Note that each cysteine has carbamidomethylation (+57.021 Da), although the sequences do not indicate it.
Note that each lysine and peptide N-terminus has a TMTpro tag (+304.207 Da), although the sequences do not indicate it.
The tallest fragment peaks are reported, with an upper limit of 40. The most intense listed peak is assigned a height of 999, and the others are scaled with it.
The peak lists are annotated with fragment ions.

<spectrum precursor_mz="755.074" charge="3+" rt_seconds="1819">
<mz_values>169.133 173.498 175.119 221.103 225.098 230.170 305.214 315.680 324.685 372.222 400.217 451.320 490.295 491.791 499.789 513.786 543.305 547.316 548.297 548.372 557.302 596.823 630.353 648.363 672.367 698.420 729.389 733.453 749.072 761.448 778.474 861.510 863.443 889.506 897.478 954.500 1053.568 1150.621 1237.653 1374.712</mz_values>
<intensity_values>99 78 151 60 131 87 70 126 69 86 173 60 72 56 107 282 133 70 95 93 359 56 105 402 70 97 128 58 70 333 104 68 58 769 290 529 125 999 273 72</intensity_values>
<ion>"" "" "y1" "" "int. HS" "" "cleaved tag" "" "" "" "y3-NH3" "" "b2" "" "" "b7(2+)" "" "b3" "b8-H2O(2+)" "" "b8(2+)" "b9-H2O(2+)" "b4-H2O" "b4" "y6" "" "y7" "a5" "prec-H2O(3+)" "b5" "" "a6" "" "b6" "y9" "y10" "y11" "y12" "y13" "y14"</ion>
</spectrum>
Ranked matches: {"GQGTLQHSPVGPAGPASIER": "very strong"}
Monoisotopic mass: 2262.2041 Da
Intensity explained: 81%
Cleavages seen: 13 of 19
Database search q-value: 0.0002
Protein: Cleavage stimulation factor subunit 2 (Cstf2, A0A8J8XR33)
Position in protein: 295-314
Organism: Rattus norvegicus
Residues whose order the peaks leave open: G1-Q2, P12-A13, P15-E19

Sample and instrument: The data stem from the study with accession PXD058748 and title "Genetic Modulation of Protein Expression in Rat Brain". Sample source (organism): Rattus norvegicus. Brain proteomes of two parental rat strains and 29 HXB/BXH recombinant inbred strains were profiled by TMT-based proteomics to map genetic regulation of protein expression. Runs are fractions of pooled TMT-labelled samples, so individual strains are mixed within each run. The sample: material: whole brain. The proteins were cleaved with trypsin. Peptides were fragmented with HCD and the spectra were recorded on Orbitrap Fusion.